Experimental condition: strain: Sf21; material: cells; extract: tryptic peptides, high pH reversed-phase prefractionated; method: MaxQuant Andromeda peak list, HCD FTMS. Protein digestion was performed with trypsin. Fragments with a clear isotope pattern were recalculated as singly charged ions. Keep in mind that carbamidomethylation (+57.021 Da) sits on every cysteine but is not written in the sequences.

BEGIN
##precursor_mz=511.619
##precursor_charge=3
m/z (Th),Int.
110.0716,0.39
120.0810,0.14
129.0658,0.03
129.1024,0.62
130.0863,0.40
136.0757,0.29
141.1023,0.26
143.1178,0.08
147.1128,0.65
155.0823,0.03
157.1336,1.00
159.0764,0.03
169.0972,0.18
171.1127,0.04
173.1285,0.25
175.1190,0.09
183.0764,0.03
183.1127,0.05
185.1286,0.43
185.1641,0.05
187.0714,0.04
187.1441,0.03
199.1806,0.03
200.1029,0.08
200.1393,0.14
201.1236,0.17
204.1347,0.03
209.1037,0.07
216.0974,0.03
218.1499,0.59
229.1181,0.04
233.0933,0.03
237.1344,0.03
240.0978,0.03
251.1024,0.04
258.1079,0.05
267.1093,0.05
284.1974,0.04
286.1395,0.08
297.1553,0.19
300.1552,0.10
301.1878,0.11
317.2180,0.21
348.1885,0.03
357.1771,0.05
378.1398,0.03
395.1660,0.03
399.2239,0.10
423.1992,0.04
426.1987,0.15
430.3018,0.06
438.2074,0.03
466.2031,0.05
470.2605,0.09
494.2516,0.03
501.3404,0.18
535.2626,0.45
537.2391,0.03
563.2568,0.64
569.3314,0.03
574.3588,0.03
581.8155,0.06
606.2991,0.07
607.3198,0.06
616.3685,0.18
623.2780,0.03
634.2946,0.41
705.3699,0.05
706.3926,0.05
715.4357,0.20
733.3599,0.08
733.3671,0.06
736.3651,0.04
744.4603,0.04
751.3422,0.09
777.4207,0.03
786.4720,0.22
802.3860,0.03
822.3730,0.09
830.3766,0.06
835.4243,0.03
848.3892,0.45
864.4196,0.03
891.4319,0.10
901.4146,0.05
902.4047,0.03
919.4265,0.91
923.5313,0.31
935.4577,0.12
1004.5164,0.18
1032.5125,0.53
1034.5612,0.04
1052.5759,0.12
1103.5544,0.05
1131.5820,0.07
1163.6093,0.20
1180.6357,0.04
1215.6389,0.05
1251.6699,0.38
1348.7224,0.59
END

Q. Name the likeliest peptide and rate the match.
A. LAPAQEHAVDALVAK
Estimated confidence: 99%
Competing matches: nothing close

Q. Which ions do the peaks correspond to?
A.
157.1336,a2
147.1128,y1
563.2568,int(PAQEH)
129.1024,y1-H2O
218.1499,y2
1348.7224,y13
1032.5125,b10
185.1286,b2
634.2946,int(PAQEHA)
130.0863,y1-NH3
110.0716,H immonium
1251.6699,y12
923.5313,y9
141.1023,int(AP-CO)
786.4720,y8
317.2180,y3
1163.6093,y11-NH3
715.4357,y7
297.1553,int(PAQ)
1004.5164,a10
169.0972,int(AP)
616.3685,y6
501.3404,y5
201.1236,y2-NH3
426.1987,int(PAQE)
200.1393,y2-H2O
1052.5759,y10
399.2239,int(VDAL)
300.1552,int(DAL)
286.1395,int(AVD)
143.1178,int(AV-CO)
200.1029,int(AQ)
209.1037,int(HA)
581.8155,y11-H2O(2+)
430.3018,y4
466.2031,int(AQEH)
258.1079,int(QE)
1103.5544,b11
357.1771,int(AVDA)
267.1093,int(EH)
171.1127,int(AV)
187.0714,int(DA)
1034.5612,y10-H2O
284.1974,int(ALV)
423.1992,int(HAVD)
1180.6357,y11
159.0764,int(DA-CO)
240.0978,int(QE-H2O)
395.1660,int(QEH)

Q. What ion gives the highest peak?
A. The peak at m/z 157.1336 is the ion a2, which here means the first 2 residues (LA), charge 1+, minus CO.

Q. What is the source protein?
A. Uncharacterized protein LOC118277064 (LOC118277064, A0A9R0EW87, Spodoptera frugiperda), residues 564 to 578; number of other genes with the same peptide: 1.

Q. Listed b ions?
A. b2, b10 and b11.

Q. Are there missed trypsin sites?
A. No, none.